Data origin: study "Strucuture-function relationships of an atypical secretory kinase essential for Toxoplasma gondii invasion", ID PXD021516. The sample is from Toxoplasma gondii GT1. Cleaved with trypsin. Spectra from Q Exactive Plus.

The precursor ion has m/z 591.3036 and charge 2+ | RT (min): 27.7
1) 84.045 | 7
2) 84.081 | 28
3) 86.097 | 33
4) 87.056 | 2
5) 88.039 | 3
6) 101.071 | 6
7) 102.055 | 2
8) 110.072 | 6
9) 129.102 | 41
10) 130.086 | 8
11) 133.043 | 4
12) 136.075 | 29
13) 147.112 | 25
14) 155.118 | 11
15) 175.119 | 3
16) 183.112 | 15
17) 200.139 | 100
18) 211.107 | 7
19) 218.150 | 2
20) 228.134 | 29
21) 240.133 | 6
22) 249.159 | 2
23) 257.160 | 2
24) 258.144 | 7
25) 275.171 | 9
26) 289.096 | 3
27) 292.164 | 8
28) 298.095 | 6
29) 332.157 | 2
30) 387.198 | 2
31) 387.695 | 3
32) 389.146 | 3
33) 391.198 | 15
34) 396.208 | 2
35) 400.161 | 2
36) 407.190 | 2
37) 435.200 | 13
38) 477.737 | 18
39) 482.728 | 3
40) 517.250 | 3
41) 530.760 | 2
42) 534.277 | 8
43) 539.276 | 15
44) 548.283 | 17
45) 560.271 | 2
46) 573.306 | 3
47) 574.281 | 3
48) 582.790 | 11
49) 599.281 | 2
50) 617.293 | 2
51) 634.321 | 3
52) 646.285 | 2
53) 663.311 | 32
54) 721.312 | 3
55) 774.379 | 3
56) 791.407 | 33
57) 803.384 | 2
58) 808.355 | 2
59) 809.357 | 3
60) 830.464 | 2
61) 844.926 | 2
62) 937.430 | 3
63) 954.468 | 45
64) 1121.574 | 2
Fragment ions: 147.112: y1, 275.171: y2, 435.200: y3, 548.283: y4, 663.311: y5, 332.157: y5 2+, 791.407: y6, 396.208: y6 2+, 954.468: y7, 477.737: y7 2+, 534.277: y8 2+, 228.134: b2, 391.198: b3, 634.321: b5, 129.102: y1-H2O, 130.086: y1-NH3, 257.160: y2-H2O, 258.144: y2-NH3, 646.285: y5-NH3, 774.379: y6-NH3, 387.198: y6-H2O 2+, 387.695: y6-NH3 2+, 937.430: y7-NH3, 211.107: b2-NH3, 617.293: b5-NH3, 87.056: a1, 200.139: a2, 582.790: precursor-NH3 2+, 289.096: C(+57.02)Q internal, 292.164: YK internal, 389.146: DLC(+57.02) internal, 407.190: YKD internal, 84.045: imm(Q-NH3), 84.081: imm(K-NH3), 86.097: imm(L/I), 88.039: imm(D), 101.071: imm(Q), 133.043: imm(C(cam)), 136.075: imm(Y)
Likeliest peptide: NLYKDLC(+57.02)QK
Match confidence: near certain
Chemical formula: C51H84N14O16S
Calculated mass: 1180.5910 Da
Precursor mass error: +1.4 ppm
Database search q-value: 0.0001
Taxon: Toxoplasma gondii